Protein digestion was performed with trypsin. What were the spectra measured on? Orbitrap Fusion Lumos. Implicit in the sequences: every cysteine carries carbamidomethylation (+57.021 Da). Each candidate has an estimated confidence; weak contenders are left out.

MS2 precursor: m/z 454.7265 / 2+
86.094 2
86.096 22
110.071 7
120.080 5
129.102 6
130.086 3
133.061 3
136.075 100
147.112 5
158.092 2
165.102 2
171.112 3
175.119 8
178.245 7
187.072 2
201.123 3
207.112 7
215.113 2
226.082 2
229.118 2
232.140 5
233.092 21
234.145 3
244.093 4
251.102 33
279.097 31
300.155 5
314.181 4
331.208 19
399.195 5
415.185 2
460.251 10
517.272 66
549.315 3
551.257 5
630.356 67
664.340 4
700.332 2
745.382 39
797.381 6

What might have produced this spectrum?
YDLGEVGR
Match probability: 99%
Other contenders: none

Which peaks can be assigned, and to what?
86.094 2 n/a
86.096 22 immonium L/I
110.071 7 n/a
120.080 5 n/a
129.102 6 n/a
130.086 3 n/a
133.061 3 n/a
136.075 100 immonium Y
147.112 5 n/a
158.092 2 y1-NH3
165.102 2 n/a
171.112 3 int(LG)
175.119 8 y1
178.245 7 n/a
187.072 2 int(GE)
201.123 3 int(DL-CO)
207.112 7 n/a
215.113 2 y2-NH3
226.082 2 n/a
229.118 2 int(DL)
232.140 5 y2
233.092 21 n/a
234.145 3 n/a
244.093 4 n/a
251.102 33 a2
279.097 31 b2
300.155 5 int(LGE)
314.181 4 y3-NH3
331.208 19 y3
399.195 5 n/a
415.185 2 int(DLGE)
460.251 10 y4
517.272 66 y5
549.315 3 n/a
551.257 5 n/a
630.356 67 y6
664.340 4 n/a
700.332 2 n/a
745.382 39 y7
797.381 6 n/a

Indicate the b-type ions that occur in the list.
b2.

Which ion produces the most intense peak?
Identity of m/z 136.075: immonium Y - the immonium ion of tyrosine.